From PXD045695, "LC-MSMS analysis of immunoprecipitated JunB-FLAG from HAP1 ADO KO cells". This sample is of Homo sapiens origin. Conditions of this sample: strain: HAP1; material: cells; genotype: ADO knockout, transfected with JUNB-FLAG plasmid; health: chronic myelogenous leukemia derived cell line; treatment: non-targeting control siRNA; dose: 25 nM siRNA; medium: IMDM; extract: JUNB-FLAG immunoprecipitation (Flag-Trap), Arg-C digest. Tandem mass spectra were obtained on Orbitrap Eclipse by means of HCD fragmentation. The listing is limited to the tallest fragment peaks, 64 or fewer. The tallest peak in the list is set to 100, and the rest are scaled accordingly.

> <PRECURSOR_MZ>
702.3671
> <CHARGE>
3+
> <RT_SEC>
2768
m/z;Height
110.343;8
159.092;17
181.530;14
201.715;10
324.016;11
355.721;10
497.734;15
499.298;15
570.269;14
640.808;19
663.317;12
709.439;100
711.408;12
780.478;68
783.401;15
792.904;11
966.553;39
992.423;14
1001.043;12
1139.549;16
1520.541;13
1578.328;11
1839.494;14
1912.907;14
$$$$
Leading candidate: LPREESANNQWAPLNPIR [90%]
Mods: none | Formula: C92H145N29O28 | Monoisotopic mass: 2104.0814 Da | Explained intensity: 64% | Backbone bonds with an ion: 5 of 17 | Taxon: Homo sapiens | Order not shown by the fragments: L1-A7, N8-Q10, P13-L14, N15-R18
Matched peaks: 159.09: immonium W, 497.73: b(9)-NH3++, 499.30: y(4), 570.27: b(10)++, 663.32: b(11)++, 709.44: y(6), 780.48: y(7), 783.40: b(7), 966.55: y(8), 1139.55: b(10)